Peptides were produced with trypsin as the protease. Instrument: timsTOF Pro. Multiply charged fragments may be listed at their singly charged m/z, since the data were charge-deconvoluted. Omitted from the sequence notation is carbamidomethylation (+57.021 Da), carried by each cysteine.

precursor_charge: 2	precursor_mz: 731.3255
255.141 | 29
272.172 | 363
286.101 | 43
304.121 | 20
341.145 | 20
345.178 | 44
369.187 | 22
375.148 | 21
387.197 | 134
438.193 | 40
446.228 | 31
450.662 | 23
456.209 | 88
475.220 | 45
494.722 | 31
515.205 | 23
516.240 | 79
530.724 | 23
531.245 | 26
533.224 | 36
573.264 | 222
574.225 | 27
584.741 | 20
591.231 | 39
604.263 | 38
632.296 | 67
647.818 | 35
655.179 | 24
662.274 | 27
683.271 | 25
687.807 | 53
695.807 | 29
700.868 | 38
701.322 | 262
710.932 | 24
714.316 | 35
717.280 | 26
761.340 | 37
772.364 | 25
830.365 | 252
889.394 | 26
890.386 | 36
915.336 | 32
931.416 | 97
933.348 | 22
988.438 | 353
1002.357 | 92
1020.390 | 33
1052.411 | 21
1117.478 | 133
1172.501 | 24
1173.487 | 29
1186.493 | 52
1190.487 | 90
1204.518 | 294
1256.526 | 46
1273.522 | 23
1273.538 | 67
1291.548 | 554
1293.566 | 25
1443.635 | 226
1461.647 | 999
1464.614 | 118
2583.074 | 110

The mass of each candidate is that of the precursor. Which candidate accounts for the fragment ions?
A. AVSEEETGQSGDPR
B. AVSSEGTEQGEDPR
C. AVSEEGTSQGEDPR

Which one? B, AVSSEGTEQGEDPR. Count the b and y ions that match: 9 for A, 19 for B and 11 for C.

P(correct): 99%
What each peak is: 1461.647 parent | 1291.548 y(12) | 272.172 y(2) | 988.438 y(9) | 1204.518 y(11) | 701.322 y(6) | 830.365 y(7) | 573.264 y(5) | 387.197 y(3) | 1117.478 y(10) | 931.416 y(8) | 1190.487 b(12) | 456.209 b(5)-H2O | 516.240 y(4) | 632.296 b(7) | 1186.493 y(11)-H2O | 345.178 b(4) | 761.340 b(8) | 494.722 y(9)++ | 695.807 y(13)++ | 531.245 b(6) | 889.394 b(9) | 1273.522 y(12)-H2O | 369.187 y(3)-H2O